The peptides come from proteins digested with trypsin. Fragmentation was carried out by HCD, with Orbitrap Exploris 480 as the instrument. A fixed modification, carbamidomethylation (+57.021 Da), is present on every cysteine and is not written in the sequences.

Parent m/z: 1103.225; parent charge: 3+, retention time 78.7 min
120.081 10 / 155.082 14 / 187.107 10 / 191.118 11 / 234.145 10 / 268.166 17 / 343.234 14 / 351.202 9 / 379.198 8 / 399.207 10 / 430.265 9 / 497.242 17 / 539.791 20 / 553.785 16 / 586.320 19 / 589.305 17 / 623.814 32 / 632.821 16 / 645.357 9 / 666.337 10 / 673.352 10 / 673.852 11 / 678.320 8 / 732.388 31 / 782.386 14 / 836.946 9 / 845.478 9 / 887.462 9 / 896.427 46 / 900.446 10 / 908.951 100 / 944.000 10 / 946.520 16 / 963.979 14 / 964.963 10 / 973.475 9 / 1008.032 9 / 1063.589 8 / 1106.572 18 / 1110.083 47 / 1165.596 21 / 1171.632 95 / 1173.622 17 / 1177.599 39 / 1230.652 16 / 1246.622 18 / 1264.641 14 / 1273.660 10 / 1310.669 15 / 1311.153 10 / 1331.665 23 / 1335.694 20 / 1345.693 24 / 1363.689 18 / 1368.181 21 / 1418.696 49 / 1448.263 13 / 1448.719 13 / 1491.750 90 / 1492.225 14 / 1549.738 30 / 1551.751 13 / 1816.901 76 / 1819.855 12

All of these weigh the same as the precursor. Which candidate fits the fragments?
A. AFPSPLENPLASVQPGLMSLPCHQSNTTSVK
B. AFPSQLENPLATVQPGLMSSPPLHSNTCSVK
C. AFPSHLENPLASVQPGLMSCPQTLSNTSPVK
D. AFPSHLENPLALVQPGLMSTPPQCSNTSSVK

C, that is, AFPSHLENPLASVQPGLMSCPQTLSNTSPVK. Ion types: b and y; matched: 0 for A, 0 for B, 25 for C and 7 for D.

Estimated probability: 0.99
Peak labels: 343.234: y3, 430.265: y4, 645.357: y6, 732.388: y7, 845.478: y8, 946.520: y9, 1171.632: y11, 586.320: y11²⁺, 1331.665: y12, 666.337: y12²⁺, 1418.696: y13, 1549.738: y14, 1816.901: y17, 908.951: y17²⁺, 782.386: b7, 896.427: b8, 497.242: b9²⁺, 1106.572: b10, 553.785: b10²⁺, 1177.599: b11, 589.305: b11²⁺, 1264.641: b12, 632.821: b12²⁺, 1363.689: b13, 1491.750: b14, 900.446: y17-NH3²⁺, 963.979: y18-H2O²⁺, 1246.622: b12-H2O, 623.814: b12-H2O²⁺, 1345.693: b13-H2O, 673.352: b13-H2O²⁺, 191.118: a2, 155.082: int(PG), 187.107: int(SV), 268.166: int(PGL), 399.207: int(PGLM), 678.320: int(PSHLEN), 120.081: F immonium, 673.852: b13-H2O²⁺+i